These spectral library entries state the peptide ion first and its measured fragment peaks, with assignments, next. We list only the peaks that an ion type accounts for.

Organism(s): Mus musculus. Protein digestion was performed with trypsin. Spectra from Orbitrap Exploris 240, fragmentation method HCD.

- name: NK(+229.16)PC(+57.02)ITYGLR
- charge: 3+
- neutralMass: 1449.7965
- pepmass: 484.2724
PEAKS
979.502[15] (y8) | 882.449[46] (y7) | 722.418[39] (y6) | 609.334[44] (y5) | 508.287[15] (y4) | 491.259[6] (y4-NH3) | 490.254[5] (y8^2) | 472.307[56] (b2) | 455.282[6] (b2-NH3) | 444.313[16] (a2)
371.174[5] (internal-PC(+57.02)I) | 345.224[10] (y3) | 328.197[6] (y3-NH3) | 322.140[4] (internal-TYG) | 230.170[100] (tag ion) | 175.118[20] (y1) | 158.092[7] (y1-NH3) | 136.075[10] (imm(Y)) | 133.043[6] (imm(C(cam)))
Match confidence: 99%

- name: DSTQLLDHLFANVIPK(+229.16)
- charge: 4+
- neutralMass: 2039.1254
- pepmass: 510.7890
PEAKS
1356.660[4] (b12 M+1) | 1355.656[4] (b12) | 1241.618[6] (b11) | 1170.578[6] (b10) | 1142.584[1] (a10) | 1023.507[8] (b9) | 1005.501[1] (b9-H2O) | 995.516[1] (a9) | 910.425[7] (b8) | 882.429[1] (a8)
658.341[1] (b6) | 545.256[2] (b5) | 527.245[1] (b5-H2O) | 479.262[3] (internal-LLDH) | 473.328[100] (y2) | 455.716[2] (b8^2) | 432.172[2] (b4) | 414.161[2] (b4-H2O) | 376.275[16] (y1) | 366.177[4] (internal-LDH)
286.103[5] (b3-H2O) | 261.159[1] (internal-LF) | 253.093[2] (internal-DH) | 237.168[13] (y2^2) | 230.170[10] (tag ion) | 230.113[4] (internal-TQ) | 212.103[1] (internal-TQ-H2O) | 203.066[3] (b2) | 186.087[2] (internal-AN) | 185.055[1] (b2-H2O)
175.071[4] (a2) | 120.081[11] (imm(F)) | 110.071[5] (imm(H))
Match confidence: 99%

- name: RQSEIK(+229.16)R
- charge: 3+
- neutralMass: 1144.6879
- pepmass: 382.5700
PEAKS
628.434[5] (y3-NH3) | 614.326[7] (b5) | 515.350[15] (y2-NH3) | 501.242[31] (b4) | 495.301[40] (y6^2) | 486.790[17] (y6-NH3^2) | 486.300[21] (b6^2) | 484.214[12] (b4-NH3) | 473.247[13] (a4) | 431.271[19] (y5^2)
377.229[34] (precursor-NH3^3 M+1) | 376.895[32] (precursor-NH3^3) | 372.199[10] (b3) | 354.189[5] (b3-H2O) | 323.234[19] (y3^2) | 285.167[6] (b2) | 268.141[5] (b2-NH3) | 230.170[37] (tag ion) | 175.119[100] (y1) | 158.092[25] (y1-NH3)
157.108[12] (y1-H2O) | 112.087[20] (imm(R-NH3))
Match confidence: 99%

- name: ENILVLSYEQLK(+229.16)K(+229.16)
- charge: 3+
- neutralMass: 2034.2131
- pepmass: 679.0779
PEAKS
914.488[22] (b8-H2O) | 840.028[12] (y10^2) | 783.487[20] (y9^2) | 733.951[41] (y8^2) | 733.531[6] (y2) | 677.409[31] (y7^2) | 633.894[11] (y6^2) | 552.362[7] (y5^2) | 487.840[7] (y4^2) | 376.275[41] (y1)
357.176[15] (b3) | 339.166[11] (b3-H2O) | 244.092[37] (b2) | 230.170[100] (tag ion) | 226.082[18] (b2-H2O) | 136.075[17] (imm(Y))
Match confidence: 99%